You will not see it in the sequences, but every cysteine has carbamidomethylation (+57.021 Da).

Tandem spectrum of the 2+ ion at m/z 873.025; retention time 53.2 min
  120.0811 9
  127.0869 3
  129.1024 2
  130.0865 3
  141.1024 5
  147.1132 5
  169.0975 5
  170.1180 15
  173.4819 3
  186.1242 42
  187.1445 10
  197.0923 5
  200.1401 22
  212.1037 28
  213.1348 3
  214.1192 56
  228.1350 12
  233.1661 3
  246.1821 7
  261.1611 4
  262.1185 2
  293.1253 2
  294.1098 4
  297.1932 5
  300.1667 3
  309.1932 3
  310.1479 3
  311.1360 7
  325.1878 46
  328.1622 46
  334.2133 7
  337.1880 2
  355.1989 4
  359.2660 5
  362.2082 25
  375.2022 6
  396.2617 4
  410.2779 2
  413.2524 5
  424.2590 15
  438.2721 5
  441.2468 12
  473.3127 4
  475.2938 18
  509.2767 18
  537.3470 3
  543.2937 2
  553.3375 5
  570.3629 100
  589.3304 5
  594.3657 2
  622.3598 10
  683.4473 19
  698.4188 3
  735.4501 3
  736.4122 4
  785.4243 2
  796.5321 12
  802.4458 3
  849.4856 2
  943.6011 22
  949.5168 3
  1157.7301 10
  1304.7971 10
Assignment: NVNIFK[+86.0368]FIIPNIVK (strong, 90%)
Modified residues: hydroxyisobutyrylation on K6; Explained intensity: 86%; Cleavages seen: 12 of 13; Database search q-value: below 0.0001; Source protein: L-lactate dehydrogenase A chain (Ldha, P06151); Protein positions: 113-126; Species: Mus musculus
Labelled peaks: 147.1132 y1; 246.1821 y2; 359.2660 y3; 473.3127 y4; 570.3629 y5; 683.4473 y6; 796.5321 y7; 943.6011 y8; 1157.7301 y9; 1304.7971 y10; 214.1192 b2; 328.1622 b3; 441.2468 b4; 802.4458 b6; 949.5168 b7; 129.1024 y1-H2O; 130.0865 y1-NH3; 553.3375 y5-NH3; 197.0923 b2-NH3; 310.1479 b3-H2O; 311.1360 b3-NH3; 785.4243 b6-NH3; 186.1242 a2; 300.1667 a3; 413.2524 a4; 200.1401 NI-CO internal; 212.1037 PN internal; 228.1350 NI internal; 233.1661 IF-CO internal; 261.1611 IF internal; 325.1878 IPN internal; 334.2133 FK[+86.0368]-CO internal; 362.2082 FK[+86.0368] internal; 375.2022 NIF internal; 424.2590 PNIV internal; 438.2721 IIPN internal; 475.2938 IFK[+86.0368] internal; 509.2767 FK[+86.0368]F internal; 622.3598 IFK[+86.0368]F internal; 120.0811 imm(F)

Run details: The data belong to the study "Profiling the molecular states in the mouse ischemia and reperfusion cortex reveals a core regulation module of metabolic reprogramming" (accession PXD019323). Organism of origin: Mus musculus. The protein sample was treated with trypsin for digestion. Spectra were acquired by HCD fragmentation; the instrument was Q Exactive Plus.